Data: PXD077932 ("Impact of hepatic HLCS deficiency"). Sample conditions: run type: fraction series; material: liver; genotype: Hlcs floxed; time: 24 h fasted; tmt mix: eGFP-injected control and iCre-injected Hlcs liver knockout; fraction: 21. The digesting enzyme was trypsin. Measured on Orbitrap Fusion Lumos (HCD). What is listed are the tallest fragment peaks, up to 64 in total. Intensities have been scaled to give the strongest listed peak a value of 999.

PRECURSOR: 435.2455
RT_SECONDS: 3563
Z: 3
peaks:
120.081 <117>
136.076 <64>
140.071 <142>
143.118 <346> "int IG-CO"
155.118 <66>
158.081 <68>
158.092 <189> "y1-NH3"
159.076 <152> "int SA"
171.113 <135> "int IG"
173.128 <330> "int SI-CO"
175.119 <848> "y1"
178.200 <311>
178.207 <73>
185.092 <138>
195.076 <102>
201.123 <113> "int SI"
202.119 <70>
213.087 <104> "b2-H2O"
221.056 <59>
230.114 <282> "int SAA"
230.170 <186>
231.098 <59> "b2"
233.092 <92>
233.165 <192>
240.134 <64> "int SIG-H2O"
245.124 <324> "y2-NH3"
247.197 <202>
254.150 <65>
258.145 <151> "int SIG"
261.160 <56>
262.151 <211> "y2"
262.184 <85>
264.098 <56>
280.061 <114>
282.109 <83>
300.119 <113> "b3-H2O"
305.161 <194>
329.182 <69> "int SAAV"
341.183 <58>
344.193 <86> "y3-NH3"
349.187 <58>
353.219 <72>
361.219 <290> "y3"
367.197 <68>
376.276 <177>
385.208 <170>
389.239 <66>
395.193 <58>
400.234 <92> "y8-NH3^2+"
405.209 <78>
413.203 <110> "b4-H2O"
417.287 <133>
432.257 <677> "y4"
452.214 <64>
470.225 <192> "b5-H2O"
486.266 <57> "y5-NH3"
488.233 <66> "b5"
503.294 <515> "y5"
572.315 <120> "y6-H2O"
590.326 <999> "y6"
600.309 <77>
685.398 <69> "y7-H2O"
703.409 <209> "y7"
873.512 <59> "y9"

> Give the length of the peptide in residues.
Its length is 13 residues.

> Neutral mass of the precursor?
The expression (m/z − 1.00728) × 3 evaluates to 1302.715 Da.

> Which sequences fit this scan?
ETSIGILSAAVSR
ID confidence: confident, 99%

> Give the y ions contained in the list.
y1, y2, y3, y4, y5, y6, y7 and y9.

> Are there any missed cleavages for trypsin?
None present.